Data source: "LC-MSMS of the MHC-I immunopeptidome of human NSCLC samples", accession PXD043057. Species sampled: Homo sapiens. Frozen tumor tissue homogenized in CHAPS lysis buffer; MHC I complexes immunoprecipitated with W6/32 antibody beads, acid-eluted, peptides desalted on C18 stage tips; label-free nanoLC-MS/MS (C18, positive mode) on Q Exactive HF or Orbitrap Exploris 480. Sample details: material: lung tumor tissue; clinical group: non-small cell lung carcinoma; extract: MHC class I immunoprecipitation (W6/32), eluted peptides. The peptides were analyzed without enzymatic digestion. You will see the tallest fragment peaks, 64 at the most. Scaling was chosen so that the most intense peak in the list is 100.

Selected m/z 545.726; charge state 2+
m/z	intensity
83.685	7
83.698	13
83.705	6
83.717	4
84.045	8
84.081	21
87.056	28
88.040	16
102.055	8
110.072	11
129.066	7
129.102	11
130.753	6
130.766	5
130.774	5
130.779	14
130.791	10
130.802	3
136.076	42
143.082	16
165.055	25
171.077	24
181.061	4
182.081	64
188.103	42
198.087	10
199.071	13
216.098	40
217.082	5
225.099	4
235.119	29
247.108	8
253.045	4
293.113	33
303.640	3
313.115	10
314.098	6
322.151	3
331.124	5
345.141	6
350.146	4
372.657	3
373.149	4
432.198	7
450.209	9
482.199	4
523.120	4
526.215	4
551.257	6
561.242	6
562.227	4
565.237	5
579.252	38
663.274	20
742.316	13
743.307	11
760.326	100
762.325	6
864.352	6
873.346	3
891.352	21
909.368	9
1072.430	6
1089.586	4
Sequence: NTDPHSQEY
Chance of being right: 99%
Close rivals: -
Molecular formula: C45H63N13O19; Calculated monoisotopic mass: 1089.4363 Da; Explained intensity: 71%; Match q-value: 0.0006; Measured neutral mass: 1089.437 Da
Marked peaks: 84.045 Imm-E-H2O; 87.056 a1; 88.040 Imm-D; 102.055 Imm-E; 110.072 Imm-H; 136.076 Imm-Y; 182.081 y1; 188.103 a2; 198.087 b2-H2O; 199.071 b2-NH3; 216.098 b2; 217.082 int(TD); 225.099 int(HS); 235.119 int(PH); 293.113 y2-H2O; 313.115 b3-H2O; 314.098 b3-NH3; 322.151 int(PHS); 331.124 b3; 345.141 int(SQE); 350.146 int(DPH); 450.209 int(PHSQ); 482.199 int(HSQE); 526.215 y4; 565.237 b5; 579.252 int(PHSQE); 663.274 y5; 742.316 y6-H2O; 743.307 y6-NH3; 760.326 y6; 891.352 b8-H2O; 909.368 b8